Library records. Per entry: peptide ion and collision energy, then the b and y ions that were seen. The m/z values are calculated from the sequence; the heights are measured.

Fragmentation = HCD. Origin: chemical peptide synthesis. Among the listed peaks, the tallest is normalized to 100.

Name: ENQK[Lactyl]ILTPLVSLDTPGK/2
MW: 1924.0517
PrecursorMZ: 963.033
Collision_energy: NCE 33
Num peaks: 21
147.113 9 y1
204.134 9 y2
244.093 11 b2
301.187 70 y3
372.151 28 b3
402.235 38 y4
513.795 1 y10²⁺
517.262 20 y5
572.267 53 b4
630.346 14 y6
685.352 17 b5
717.378 44 y7
798.436 6 b6
816.446 14 y8
929.530 4 y9
1026.583 100 y10
1109.620 9 b9
1127.631 57 y11
1240.715 72 y12
1353.799 31 y13
1553.915 7 y14

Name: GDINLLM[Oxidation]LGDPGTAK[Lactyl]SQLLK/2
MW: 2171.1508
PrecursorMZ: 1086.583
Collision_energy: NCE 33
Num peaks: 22
147.113 6 y1
260.197 7 y2
286.140 8 b3
373.281 4 y3
400.183 14 b4
501.340 4 y4
513.267 18 b5
557.827 2 y10²⁺
588.372 16 y5
626.351 6 b6
773.386 8 b7
788.488 10 y6
859.525 8 y7
886.470 2 b8
960.572 3 y8
1017.594 4 y9
1114.647 100 y10
1229.674 8 y11
1286.695 27 y12
1399.779 16 y13
1546.815 10 y14
1659.899 5 y15

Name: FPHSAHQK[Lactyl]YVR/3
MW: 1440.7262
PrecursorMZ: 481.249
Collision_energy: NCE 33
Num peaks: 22
175.119 38 y1
245.128 19 b2
274.187 17 y2
339.161 3 b6²⁺
382.187 6 b3
383.216 11 y5²⁺
437.251 57 y3
451.746 66 y6²⁺
469.219 2 b4
487.264 13 y7²⁺
503.249 7 b8²⁺
530.780 81 y8²⁺
540.257 3 b5
599.310 100 y9²⁺
637.367 58 y4
647.836 26 y10²⁺
677.315 3 b6
765.425 86 y5
902.484 34 y6
973.521 31 y7
1060.553 51 y8
1197.612 4 y9